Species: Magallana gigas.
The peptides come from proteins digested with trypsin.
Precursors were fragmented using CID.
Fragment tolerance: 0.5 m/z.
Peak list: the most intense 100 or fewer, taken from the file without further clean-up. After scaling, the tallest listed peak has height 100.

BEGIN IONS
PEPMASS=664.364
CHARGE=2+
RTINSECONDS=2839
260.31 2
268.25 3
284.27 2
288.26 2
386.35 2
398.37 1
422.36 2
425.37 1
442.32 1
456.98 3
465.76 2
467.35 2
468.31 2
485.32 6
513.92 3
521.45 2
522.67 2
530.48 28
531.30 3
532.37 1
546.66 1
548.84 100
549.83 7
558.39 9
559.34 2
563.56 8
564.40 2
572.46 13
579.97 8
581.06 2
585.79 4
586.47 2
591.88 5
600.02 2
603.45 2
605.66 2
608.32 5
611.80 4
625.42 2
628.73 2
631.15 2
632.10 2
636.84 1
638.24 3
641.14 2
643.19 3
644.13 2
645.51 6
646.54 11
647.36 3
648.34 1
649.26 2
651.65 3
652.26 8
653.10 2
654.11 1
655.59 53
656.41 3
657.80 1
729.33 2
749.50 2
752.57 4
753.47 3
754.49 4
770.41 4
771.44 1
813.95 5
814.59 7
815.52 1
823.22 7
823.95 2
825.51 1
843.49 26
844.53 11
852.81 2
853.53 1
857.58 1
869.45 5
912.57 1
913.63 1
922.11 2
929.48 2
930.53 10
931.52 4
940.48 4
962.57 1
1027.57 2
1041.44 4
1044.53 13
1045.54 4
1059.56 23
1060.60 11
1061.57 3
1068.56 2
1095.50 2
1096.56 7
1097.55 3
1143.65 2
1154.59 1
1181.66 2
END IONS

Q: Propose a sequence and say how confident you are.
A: ALVNSPTSPSNLK
Posterior probability: 99%

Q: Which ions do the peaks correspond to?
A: y2 (260.31), b3 (284.27), b5-H2O (467.35), b5-NH3 (468.31), b5 (485.32), y5 (558.39), y5 iso1 (559.34), y11²⁺ (572.46), y6 (645.51), p-H2O²⁺ (655.59), b8-H2O (752.57), b8 (770.41), b8 iso1 (771.44), y8 (843.49), y8 iso1 (844.53), y9 (930.53), y9 iso1 (931.52), y10 (1044.53), y10 iso1 (1045.54)

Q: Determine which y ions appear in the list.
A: y2, y5, y6, y8, y9, y10 and y11.

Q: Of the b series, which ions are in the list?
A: b3, b5 and b8.

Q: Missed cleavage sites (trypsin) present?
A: No site was missed.